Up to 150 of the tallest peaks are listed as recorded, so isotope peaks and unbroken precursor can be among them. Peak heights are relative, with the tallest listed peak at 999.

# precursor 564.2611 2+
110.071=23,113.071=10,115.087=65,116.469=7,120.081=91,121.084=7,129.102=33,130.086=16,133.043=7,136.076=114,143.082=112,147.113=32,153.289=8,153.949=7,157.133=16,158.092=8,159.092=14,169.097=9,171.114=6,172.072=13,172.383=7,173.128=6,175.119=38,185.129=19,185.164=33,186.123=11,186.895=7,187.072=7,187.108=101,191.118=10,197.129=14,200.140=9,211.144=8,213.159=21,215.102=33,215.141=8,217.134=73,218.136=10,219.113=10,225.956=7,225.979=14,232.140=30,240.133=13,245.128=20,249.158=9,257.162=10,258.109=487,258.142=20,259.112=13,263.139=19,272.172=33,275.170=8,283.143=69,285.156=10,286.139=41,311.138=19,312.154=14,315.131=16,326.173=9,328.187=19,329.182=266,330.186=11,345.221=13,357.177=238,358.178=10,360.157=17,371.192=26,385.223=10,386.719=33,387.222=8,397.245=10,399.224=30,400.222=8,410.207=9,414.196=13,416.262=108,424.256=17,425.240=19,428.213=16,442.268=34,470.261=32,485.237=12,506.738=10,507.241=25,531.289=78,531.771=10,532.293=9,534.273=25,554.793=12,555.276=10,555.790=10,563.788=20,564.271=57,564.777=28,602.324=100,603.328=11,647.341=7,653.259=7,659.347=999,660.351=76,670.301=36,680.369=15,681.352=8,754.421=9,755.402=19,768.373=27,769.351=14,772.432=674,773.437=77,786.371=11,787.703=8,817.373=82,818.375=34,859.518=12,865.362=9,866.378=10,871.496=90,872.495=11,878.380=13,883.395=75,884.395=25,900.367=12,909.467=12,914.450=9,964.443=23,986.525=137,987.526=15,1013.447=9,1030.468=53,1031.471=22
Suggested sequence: PFDSFMQQK
Est. probability: 65%
Could also be: another sequence or form, 35%
Neutral mass: 1126.508 Da
Peaks accounted for: [(120.081, "imm(F)"), (121.084, "imm(F) 13C"), (129.102, "y1-H2O"), (130.086, "y1-NH3"), (147.113, "y1"), (217.134, "a2"), (218.136, "a2 13C"), (245.128, "b2"), (257.162, "y2-H2O"), (258.142, "y2-NH3"), (275.170, "y2"), (360.157, "b3"), (385.223, "y3-H2O"), (506.738, "y8-H2O++"), (534.273, "y4"), (768.373, "y6"), (866.378, "y7-NH3"), (883.395, "y7"), (884.395, "y7 13C"), (1013.447, "y8-NH3"), (1030.468, "y8"), (1031.471, "y8 13C")]

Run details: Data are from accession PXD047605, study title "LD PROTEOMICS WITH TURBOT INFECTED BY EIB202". Biological source: Scophthalmus maximus. Conditions of this sample: material: liver lipid droplets; time: 48 hours post-injection; treatment: PBS injection (control). Proteins were proteolysed with trypsin. Which instrument and fragmentation? Q Exactive HF and HCD.